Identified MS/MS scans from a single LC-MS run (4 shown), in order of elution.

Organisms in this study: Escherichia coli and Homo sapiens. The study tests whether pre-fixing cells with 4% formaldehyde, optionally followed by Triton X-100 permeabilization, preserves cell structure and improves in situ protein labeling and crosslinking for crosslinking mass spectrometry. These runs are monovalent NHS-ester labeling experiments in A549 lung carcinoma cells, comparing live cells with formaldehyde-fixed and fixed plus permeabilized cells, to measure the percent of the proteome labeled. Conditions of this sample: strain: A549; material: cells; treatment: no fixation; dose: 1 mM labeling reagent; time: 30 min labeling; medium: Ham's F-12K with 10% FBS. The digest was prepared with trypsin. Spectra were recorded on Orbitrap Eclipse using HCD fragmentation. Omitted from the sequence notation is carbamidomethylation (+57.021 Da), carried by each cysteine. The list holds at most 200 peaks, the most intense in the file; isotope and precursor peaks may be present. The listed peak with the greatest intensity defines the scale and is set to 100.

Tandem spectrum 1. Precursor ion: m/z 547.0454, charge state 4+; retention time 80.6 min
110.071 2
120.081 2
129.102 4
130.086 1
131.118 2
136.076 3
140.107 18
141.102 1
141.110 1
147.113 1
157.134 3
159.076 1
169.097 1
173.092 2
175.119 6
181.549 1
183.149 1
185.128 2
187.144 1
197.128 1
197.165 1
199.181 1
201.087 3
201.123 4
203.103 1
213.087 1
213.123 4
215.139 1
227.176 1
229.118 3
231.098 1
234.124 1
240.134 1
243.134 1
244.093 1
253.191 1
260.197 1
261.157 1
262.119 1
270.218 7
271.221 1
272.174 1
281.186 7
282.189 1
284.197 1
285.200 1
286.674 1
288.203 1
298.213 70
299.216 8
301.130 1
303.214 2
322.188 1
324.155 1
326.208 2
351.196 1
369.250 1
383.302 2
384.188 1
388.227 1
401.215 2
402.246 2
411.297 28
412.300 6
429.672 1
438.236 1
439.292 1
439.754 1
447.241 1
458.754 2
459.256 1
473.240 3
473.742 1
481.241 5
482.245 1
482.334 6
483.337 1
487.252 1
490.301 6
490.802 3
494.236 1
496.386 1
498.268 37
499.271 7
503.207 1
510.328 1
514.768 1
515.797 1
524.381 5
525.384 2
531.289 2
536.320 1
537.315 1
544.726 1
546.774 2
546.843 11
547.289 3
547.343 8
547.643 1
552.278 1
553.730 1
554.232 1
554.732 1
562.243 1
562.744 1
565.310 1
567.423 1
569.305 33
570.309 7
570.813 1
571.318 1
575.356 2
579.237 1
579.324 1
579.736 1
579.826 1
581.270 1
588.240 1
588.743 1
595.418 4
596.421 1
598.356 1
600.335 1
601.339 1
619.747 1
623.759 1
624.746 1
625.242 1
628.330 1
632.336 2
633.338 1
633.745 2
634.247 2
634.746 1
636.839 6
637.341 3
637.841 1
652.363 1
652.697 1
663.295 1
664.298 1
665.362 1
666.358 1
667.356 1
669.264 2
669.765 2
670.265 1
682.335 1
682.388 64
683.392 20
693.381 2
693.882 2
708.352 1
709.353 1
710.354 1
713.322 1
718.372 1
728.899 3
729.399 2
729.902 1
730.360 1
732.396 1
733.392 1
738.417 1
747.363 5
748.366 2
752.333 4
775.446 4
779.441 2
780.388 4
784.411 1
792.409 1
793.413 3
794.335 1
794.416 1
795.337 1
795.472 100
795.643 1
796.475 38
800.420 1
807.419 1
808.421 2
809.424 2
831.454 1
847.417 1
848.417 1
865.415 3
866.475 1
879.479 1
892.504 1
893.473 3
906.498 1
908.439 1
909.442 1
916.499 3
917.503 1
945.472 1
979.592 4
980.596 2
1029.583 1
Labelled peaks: 110.071 -> imm(H), 136.076 -> imm(Y), 175.119 -> y1, 203.103 -> a2, 213.087 -> b2-H2O, 231.098 -> b2, 303.214 -> y2, 458.754 -> y7²⁺, 459.256 -> a4, 487.252 -> b4, 514.768 -> b9²⁺, 537.315 -> y4, 579.324 -> y9²⁺, 579.826 -> y9²⁺ 13C, 600.335 -> b5, 628.330 -> b16³⁺, 636.839 -> y10²⁺, 637.341 -> y10²⁺ 13C, 637.841 -> y10²⁺ 13C2, 652.363 -> y16³⁺, 652.697 -> y16³⁺ 13C, 666.358 -> y5, 667.356 -> y5 13C, 693.381 -> y11²⁺, 693.882 -> y11²⁺ 13C, 728.899 -> y12²⁺, 729.399 -> y12²⁺ 13C, 729.902 -> y12²⁺ 13C2, 779.441 -> y6, 784.411 -> y13-H2O²⁺, 793.413 -> y13²⁺, 800.420 -> b7, 916.499 -> y7, 917.503 -> y7 13C, 1029.583 -> y8
ID: TEKQLEAIDQLHLEYAKR
How sure: probable, 90%
Next best: none found
Calculated mass: 2184.1539 Da
Precursor error: -0.6 ppm
Matched intensity: 8%
Precursor neutral mass: 2184.152 Da
Probably co-isolated: KYAVLYQPLFDKR (3+, m/z 547.64): 565.310 -> y4, 575.356 -> b5, 738.417 -> b6, 775.446 -> y6, 866.475 -> b7

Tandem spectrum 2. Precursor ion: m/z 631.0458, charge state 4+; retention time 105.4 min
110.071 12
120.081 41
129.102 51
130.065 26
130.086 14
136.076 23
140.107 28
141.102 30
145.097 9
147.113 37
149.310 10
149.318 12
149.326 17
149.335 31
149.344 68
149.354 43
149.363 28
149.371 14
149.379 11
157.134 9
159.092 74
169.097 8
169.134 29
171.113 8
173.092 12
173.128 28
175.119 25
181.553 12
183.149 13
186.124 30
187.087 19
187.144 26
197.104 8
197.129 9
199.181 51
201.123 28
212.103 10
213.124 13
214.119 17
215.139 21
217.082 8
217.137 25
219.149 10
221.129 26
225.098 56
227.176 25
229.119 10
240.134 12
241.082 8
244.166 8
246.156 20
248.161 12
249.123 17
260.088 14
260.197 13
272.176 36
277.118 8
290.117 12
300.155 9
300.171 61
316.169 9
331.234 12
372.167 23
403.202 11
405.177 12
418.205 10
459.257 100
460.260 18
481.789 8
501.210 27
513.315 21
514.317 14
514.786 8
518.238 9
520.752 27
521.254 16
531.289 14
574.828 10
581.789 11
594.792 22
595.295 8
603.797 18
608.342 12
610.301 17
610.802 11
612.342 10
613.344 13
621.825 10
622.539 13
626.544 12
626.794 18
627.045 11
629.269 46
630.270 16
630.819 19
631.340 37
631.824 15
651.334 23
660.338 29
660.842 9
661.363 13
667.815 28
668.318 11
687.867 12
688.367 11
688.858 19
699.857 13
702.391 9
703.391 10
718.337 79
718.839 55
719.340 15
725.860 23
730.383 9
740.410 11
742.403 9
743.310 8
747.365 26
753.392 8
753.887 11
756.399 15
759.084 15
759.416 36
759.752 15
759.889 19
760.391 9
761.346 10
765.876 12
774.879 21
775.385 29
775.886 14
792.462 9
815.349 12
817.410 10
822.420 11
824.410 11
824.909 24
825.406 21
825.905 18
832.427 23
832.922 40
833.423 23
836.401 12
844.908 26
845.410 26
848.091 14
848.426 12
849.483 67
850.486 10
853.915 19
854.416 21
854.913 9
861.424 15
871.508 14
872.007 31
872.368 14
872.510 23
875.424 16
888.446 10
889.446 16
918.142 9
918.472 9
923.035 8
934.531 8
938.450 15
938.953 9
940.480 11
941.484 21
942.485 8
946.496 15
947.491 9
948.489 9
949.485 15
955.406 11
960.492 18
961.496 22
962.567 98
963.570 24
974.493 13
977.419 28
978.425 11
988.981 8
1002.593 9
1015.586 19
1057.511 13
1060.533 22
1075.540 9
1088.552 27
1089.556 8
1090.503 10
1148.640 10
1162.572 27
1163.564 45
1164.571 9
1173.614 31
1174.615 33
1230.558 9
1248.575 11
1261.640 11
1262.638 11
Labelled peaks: 110.071 -> imm(H), 120.081 -> imm(F), 129.102 -> y1-H2O, 130.086 -> y1-NH3, 147.113 -> y1, 159.092 -> imm(W), 173.092 -> y3-NH3²⁺, 197.104 -> a2, 221.129 -> y4-H2O²⁺, 225.098 -> b2, 248.161 -> y2, 372.167 -> b3, 405.177 -> internal FEQ, 459.257 -> y4, 460.260 -> y4 13C, 501.210 -> b4, 610.301 -> y10²⁺, 610.802 -> y10²⁺ 13C, 626.544 -> precursor-H2O⁴⁺, 626.794 -> precursor-NH3⁴⁺, 627.045 -> precursor-NH3⁴⁺ 13C, 629.269 -> b5, 630.270 -> b5 13C, 667.815 -> y11²⁺, 668.318 -> y11²⁺ 13C, 718.337 -> y12²⁺, 718.839 -> y12²⁺ 13C, 719.340 -> y12²⁺ 13C2, 730.383 -> y6, 765.876 -> y13-H2O²⁺, 774.879 -> y13²⁺, 775.385 -> y13²⁺ 13C, 775.886 -> y13²⁺ 13C2, 815.349 -> b6, 844.908 -> y15-H2O²⁺, 845.410 -> y15-H2O²⁺ 13C, 853.915 -> y15²⁺, 854.416 -> y15²⁺ 13C, 854.913 -> y15²⁺ 13C2, 861.424 -> y7, 872.368 -> b7, 938.450 -> y16-NH3²⁺, 938.953 -> y16-NH3²⁺ 13C, 955.406 -> b8-H2O, 960.492 -> y8
ID: SHFEQWGTLTDCVVMRDPNTK
How sure: confident, 99%
Next best: none found
Calculated mass: 2520.1526 Da
Precursor error: +0.6 ppm
Matched intensity: 29%
Precursor neutral mass: 2520.154 Da

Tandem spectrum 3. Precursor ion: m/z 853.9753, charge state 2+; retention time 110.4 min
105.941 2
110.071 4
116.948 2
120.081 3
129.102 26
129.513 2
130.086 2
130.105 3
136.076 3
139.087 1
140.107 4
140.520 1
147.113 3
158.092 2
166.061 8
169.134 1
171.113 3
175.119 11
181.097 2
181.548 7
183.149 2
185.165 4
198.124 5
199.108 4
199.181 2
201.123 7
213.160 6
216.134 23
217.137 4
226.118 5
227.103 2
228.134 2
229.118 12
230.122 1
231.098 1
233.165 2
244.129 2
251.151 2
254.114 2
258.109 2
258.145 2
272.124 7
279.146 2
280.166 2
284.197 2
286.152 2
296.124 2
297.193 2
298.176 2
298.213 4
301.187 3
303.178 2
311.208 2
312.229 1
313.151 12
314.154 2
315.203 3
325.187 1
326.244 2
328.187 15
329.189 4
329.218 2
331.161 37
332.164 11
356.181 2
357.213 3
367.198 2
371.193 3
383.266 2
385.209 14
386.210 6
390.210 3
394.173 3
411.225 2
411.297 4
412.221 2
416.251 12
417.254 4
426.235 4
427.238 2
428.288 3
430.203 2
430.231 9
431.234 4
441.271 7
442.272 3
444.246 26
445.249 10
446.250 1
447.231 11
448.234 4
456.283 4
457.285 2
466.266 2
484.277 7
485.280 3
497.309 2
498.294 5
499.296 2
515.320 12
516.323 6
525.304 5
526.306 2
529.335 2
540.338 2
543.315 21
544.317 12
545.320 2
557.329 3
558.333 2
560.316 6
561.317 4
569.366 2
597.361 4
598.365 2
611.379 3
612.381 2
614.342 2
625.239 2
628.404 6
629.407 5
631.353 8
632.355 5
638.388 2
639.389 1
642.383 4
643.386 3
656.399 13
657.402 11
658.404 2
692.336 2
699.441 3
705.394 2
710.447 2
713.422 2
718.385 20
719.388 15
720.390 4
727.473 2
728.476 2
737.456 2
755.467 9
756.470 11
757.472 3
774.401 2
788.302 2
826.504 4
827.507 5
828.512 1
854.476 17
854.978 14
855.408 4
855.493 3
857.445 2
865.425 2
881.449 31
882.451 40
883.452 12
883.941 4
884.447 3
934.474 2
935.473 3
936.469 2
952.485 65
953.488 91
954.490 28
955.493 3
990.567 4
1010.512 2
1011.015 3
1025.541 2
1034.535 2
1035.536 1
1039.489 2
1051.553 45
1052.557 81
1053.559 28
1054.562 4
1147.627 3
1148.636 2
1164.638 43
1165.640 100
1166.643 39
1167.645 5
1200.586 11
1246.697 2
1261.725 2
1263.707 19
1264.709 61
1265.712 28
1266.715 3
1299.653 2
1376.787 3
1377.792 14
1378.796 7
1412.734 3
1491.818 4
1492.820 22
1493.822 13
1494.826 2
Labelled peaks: 136.076 -> imm(Y), 158.092 -> y1-NH3, 175.119 -> y1, 198.124 -> b2-H2O, 199.108 -> b2-NH3, 216.134 -> b2, 217.137 -> b2 13C, 258.145 -> internal LGS, 284.197 -> internal LVA, 286.152 -> y2-NH3, 303.178 -> y2, 312.229 -> internal VLV, 313.151 -> b3-H2O, 314.154 -> b3-H2O 13C, 326.244 -> internal IVL, 328.187 -> internal DIV, 329.189 -> internal DIV 13C, 331.161 -> b3, 332.164 -> b3 13C, 357.213 -> internal KDI, 383.266 -> internal VLVA, 390.210 -> y3, 416.251 -> a4, 417.254 -> a4 13C, 426.235 -> b4-H2O, 427.238 -> b4-H2O 13C, 430.203 -> y4-NH3, 441.271 -> internal DIVL, 442.272 -> internal DIVL 13C, 444.246 -> b4, 445.249 -> b4 13C, 446.250 -> b4 13C2, 447.231 -> y4, 448.234 -> y4 13C, 456.283 -> internal KDIV, 457.285 -> internal KDIV 13C, 515.320 -> a5, 516.323 -> a5 13C, 525.304 -> b5-H2O, 526.306 -> b5-H2O 13C, 543.315 -> b5, 544.317 -> b5 13C, 545.320 -> b5 13C2, 560.316 -> y5, 628.404 -> a6, 629.407 -> a6 13C, 631.353 -> y6, 632.355 -> y6 13C, 638.388 -> b6-H2O, 639.389 -> b6-H2O 13C, 656.399 -> b6, 657.402 -> b6 13C, 658.404 -> b6 13C2, 718.385 -> y7, 719.388 -> y7 13C, 720.390 -> y7 13C2, 727.473 -> a7, 728.476 -> a7 13C, 737.456 -> b7-H2O, 755.467 -> b7, 826.504 -> b8, 881.449 -> y8, 934.474 -> y9-H2O, 952.485 -> y9, 1034.535 -> y10-NH3, 1035.536 -> y10-NH3 13C, 1051.553 -> y10, 1147.627 -> b11, 1148.636 -> b11 13C, 1164.638 -> y11, 1263.707 -> y12, 1376.787 -> y13, 1491.818 -> y14
ID: SKDIVLVAYSALGSQR
How sure: confident, 99%
Next best: none found
Calculated mass: 1705.9363 Da
Precursor error: -0.1 ppm
Matched intensity: 40%
Precursor neutral mass: 1705.936 Da

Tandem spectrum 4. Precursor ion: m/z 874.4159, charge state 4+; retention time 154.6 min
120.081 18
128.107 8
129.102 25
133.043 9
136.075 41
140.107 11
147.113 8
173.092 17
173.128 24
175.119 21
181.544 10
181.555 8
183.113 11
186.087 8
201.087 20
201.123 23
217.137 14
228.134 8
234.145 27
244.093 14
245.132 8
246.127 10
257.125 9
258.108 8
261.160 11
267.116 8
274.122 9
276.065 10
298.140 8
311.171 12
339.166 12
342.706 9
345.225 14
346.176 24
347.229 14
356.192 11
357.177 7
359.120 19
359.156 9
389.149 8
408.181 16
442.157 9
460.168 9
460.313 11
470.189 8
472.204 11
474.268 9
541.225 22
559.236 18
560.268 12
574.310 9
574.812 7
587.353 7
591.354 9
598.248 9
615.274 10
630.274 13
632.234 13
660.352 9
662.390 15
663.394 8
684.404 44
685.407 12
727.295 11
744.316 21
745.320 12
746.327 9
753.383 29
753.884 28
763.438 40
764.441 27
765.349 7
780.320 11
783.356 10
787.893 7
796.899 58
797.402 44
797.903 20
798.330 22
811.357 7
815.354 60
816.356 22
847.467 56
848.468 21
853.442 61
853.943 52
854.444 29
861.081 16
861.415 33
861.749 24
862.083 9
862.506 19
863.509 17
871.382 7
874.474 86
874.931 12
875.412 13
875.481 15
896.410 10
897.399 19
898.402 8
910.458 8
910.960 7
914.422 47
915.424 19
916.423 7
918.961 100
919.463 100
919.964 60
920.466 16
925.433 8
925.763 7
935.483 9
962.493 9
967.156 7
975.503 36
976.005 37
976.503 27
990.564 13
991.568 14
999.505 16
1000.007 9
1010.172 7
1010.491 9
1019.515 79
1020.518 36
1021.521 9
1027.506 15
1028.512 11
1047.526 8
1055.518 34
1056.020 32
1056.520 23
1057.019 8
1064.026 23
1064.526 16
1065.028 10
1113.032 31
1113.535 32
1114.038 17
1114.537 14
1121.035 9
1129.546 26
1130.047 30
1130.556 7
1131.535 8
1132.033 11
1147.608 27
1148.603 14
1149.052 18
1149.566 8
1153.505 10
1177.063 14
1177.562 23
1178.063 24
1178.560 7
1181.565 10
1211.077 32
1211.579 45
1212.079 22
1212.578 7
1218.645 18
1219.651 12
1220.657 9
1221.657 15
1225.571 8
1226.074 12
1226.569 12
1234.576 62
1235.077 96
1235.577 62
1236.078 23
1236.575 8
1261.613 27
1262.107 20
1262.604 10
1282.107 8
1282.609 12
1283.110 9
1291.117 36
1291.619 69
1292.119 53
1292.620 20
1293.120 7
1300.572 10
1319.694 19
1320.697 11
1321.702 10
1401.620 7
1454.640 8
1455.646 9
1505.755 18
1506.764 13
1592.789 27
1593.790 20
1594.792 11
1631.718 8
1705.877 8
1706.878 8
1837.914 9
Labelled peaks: 133.043 -> imm(C(cam)), 136.075 -> imm(Y), 173.092 -> a2, 175.119 -> y1, 186.087 -> internal AN, 201.087 -> b2, 217.137 -> internal IM-CO, 244.093 -> internal DGA, 245.132 -> internal IM, 246.127 -> internal CI-CO, 257.125 -> internal ANA, 258.108 -> b3, 274.122 -> internal CI, 276.065 -> internal DC, 342.706 -> y6²⁺, 345.225 -> y3, 356.192 -> internal VANA, 357.177 -> internal LDGA, 359.120 -> internal DGAD, 359.156 -> internal GSDV, 389.149 -> internal DCI, 442.157 -> b5-H2O, 460.168 -> b5, 474.268 -> y4, 541.225 -> b6-H2O, 559.236 -> b6, 574.310 -> y10²⁺, 574.812 -> y10²⁺ 13C, 587.353 -> y5, 630.274 -> b7, 660.352 -> y12²⁺, 684.404 -> y6, 685.407 -> y6 13C, 727.295 -> b8-NH3, 744.316 -> b8, 745.320 -> b8 13C, 746.327 -> b8 13C2, 753.383 -> y14²⁺, 753.884 -> y14²⁺ 13C, 787.893 -> y15-H2O²⁺, 796.899 -> y15²⁺, 797.402 -> y15²⁺ 13C, 797.903 -> y15²⁺ 13C2, 798.330 -> b9-NH3, 815.354 -> b9, 816.356 -> b9 13C, 847.467 -> y7, 848.468 -> y7 13C, 853.442 -> y16²⁺, 853.943 -> y16²⁺ 13C, 854.444 -> y16²⁺ 13C2, 861.081 -> y24³⁺, 861.415 -> y24³⁺ 13C, 861.749 -> y24³⁺ 13C2, 862.083 -> y24³⁺ 13C3, 896.410 -> b10-H2O, 897.399 -> b10-NH3, 898.402 -> b10-NH3 13C, 914.422 -> b10, 915.424 -> b10 13C, 916.423 -> b10 13C2, 918.961 -> y17²⁺, 919.463 -> y17²⁺ 13C, 919.964 -> y17²⁺ 13C2, 920.466 -> y17²⁺ 13C3, 962.493 -> y8, 975.503 -> y18²⁺, 976.005 -> y18²⁺ 13C, 976.503 -> y18²⁺ 13C2, 999.505 -> a11, 1019.515 -> y9, 1020.518 -> y9 13C, 1021.521 -> y9 13C2, 1027.506 -> b11, 1028.512 -> b11 13C, 1055.518 -> y19²⁺, 1056.020 -> y19²⁺ 13C, 1056.520 -> y19²⁺ 13C2, 1057.019 -> y19²⁺ 13C3, 1113.032 -> y20²⁺, 1113.535 -> y20²⁺ 13C, 1114.038 -> y20²⁺ 13C2, 1114.537 -> y20²⁺ 13C3, 1147.608 -> y10, 1148.603 -> y10 13C, 1177.063 -> y22²⁺, 1177.562 -> y22²⁺ 13C, 1178.063 -> y22²⁺ 13C2, 1178.560 -> y22²⁺ 13C3, 1218.645 -> y11, 1219.651 -> y11 13C, 1225.571 -> y23-H2O²⁺, 1226.074 -> y23-H2O²⁺ 13C, 1226.569 -> y23-H2O²⁺ 13C2, 1234.576 -> y23²⁺, 1235.077 -> y23²⁺ 13C, 1235.577 -> y23²⁺ 13C2, 1236.078 -> y23²⁺ 13C3, 1282.107 -> y24-H2O²⁺, 1282.609 -> y24-H2O²⁺ 13C, 1283.110 -> y24-H2O²⁺ 13C2, 1291.117 -> y24²⁺, 1291.619 -> y24²⁺ 13C, 1292.119 -> y24²⁺ 13C2, 1292.620 -> y24²⁺ 13C3, 1319.694 -> y12, 1320.697 -> y12 13C, 1454.640 -> b29²⁺, 1505.755 -> y14, 1506.764 -> y14 13C, 1592.789 -> y15, 1593.790 -> y15 13C, 1594.792 -> y15 13C2, 1705.877 -> y16, 1706.878 -> y16 13C
ID: AEGSDVANAVLDGADCIMLSGETAKGDYPLEAVR
How sure: confident, 99%
Next best: none found
Calculated mass: 3493.6341 Da
Precursor error: +0.1 ppm
Matched intensity: 69%
Precursor neutral mass: 3493.634 Da
Probably co-isolated: VTYMEEERNFTTEQVTAMLLSK (3+, m/z 874.09): 147.113 -> y1, 201.123 -> b2, 234.145 -> y2, 347.229 -> y3, 460.313 -> y4, 591.354 -> y5, 662.390 -> y6, 763.438 -> y7, 862.506 -> y8, 990.564 -> y9, 1220.657 -> y11, 1321.702 -> y12